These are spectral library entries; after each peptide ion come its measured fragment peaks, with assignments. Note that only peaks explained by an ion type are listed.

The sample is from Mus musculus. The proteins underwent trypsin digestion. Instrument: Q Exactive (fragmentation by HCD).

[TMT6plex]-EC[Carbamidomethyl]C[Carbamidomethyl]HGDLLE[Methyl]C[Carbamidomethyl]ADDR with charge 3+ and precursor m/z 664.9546
110.072 / 58 <H immonium>; 112.088 / 3 <R-NH3 immonium>; 133.043 / 5 <C(cam) immonium>; 158.093 / 7 <y1-NH3>
175.119 / 55 <y1>; 230.171 / 22 <intact tag>; 273.120 / 5 <y2-NH3>; 290.146 / 40 <y2>
310.115 / 5 <y5-NH3 2+>; 331.218 / 4 <a1>; 359.214 / 12 <b1>; 408.671 / 14 <b4 2+>
437.181 / 14 <b5 2+>; 476.212 / 3 <y4>; 491.250 / 6 <a2>; 494.695 / 100 <b6 2+>
519.245 / 14 <b2>; 551.238 / 9 <b7 2+>; 636.242 / 7 <y5>; 651.280 / 19 <a3>
679.275 / 23 <b3>; 779.300 / 9 <y6>; 892.385 / 7 <y7>; 1005.470 / 4 <y8>
Confidence in the match: 90%

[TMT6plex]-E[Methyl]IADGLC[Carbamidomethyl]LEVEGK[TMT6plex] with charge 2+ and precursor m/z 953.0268
230.171 / 100 <intact tag>; 274.122 / 3 <internal LC[Carbamidomethyl]>; 345.234 / 24 <a1>; 373.229 / 62 <b1>
376.276 / 17 <y1>; 403.165 / 3 <internal C[Carbamidomethyl]LE>; 433.298 / 41 <y2>; 458.318 / 11 <a2>
486.313 / 24 <b2>; 544.329 / 3 <y3-H2O>; 557.351 / 13 <b3>; 562.341 / 16 <y3>
661.409 / 13 <y4>; 672.377 / 46 <b4>; 729.399 / 11 <b5>; 772.440 / 3 <y5-H2O>
790.451 / 7 <y5>; 814.486 / 4 <a6>; 842.483 / 10 <b6>; 903.538 / 5 <y6>
974.520 / 3 <a7>; 1002.514 / 6 <b7>; 1063.571 / 4 <y7>; 1064.569 / 4 <y7 iso1>
1233.675 / 7 <y9>; 1234.679 / 8 <y9 iso1>; 1244.640 / 5 <b9>
Confidence in the match: 90%